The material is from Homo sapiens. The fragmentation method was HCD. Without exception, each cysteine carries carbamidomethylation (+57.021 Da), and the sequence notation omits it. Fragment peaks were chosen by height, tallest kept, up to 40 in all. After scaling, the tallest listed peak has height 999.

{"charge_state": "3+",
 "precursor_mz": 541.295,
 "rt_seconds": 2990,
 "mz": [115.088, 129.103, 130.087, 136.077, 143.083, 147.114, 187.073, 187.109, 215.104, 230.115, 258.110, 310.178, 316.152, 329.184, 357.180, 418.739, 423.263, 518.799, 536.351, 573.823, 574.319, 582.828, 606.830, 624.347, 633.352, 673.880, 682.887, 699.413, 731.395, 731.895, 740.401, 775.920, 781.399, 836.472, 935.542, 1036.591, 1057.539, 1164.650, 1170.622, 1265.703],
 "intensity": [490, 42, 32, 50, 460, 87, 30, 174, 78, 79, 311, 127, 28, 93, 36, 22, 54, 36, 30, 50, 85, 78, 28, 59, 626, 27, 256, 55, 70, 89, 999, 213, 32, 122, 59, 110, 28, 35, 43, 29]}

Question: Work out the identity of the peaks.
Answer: 115.088 = a2+; 129.103 = y1-H2O+; 130.087 = y1-NH3+; 136.077 = immonium Y; 143.083 = b2+; 147.114 = y1+; 187.073 = internal AD; 187.109 = internal DV-CO; 215.104 = internal DV; 230.115 = a3+; 258.110 = b3+; 310.178 = y2+; 316.152 = internal DVT; 329.184 = a4+; 357.180 = b4+; 418.739 = y6++; 423.263 = y3+; 518.799 = y8++; 536.351 = y4+; 573.823 = y9-H2O++; 574.319 = y9-NH3++; 582.828 = y9++; 624.347 = y10-H2O++; 633.352 = y10++; 673.880 = y11-H2O++; 682.887 = y11++; 699.413 = y5+; 731.395 = y12-H2O++; 731.895 = y12-NH3++; 740.401 = y12++; 775.920 = y13++; 836.472 = y6+; 935.542 = y7+; 1036.591 = y8+; 1164.650 = y9+; 1265.703 = y10+

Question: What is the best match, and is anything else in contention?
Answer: AADVTQTVHYLLYK
Est. probability: 0.99
Alternatives: none

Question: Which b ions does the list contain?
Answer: b2, b3 and b4.

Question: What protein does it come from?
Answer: Dual specificity calcium/calmodulin-dependent 3',5'-cyclic nucleotide phosphodiesterase 1C (PDE1C, Q14123), residues 233 to 246.

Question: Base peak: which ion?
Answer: You are looking at y12++ at m/z 740.401, which corresponds to the last 12 residues (DVTQTVHYLLYK), charge 2+.

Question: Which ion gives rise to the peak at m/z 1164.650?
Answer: What appears at m/z 1164.650 is y9+, namely the last 9 residues (QTVHYLLYK), charge 1+.